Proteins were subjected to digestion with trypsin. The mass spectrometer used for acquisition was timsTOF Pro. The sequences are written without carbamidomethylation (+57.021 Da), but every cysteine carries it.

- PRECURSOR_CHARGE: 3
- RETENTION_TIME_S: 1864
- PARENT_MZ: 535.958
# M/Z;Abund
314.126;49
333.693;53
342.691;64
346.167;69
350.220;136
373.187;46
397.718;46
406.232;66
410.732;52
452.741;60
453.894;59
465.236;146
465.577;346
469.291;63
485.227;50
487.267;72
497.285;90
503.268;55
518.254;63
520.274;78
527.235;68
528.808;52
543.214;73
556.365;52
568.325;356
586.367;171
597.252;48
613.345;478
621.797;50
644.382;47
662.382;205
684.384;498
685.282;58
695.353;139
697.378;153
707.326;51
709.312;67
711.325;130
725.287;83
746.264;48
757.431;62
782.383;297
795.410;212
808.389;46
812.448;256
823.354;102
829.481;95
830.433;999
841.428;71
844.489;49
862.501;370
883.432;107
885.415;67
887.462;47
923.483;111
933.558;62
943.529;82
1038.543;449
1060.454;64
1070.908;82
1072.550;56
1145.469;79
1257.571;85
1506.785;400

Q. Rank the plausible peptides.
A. VLHFAPEQAFYKR
Match confidence: 99%

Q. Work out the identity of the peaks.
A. y5++ (342.69), b3 (350.22), b7++ (397.72), b8-H2O++ (452.74), y11+++ (465.24), a4 (469.29), b4 (497.29), b5 (568.33), y4 (613.35), y5 (684.38), y6-NH3 (795.41), y6 (812.45), y7-H2O (923.48), y8 (1038.54), y12 (1506.79)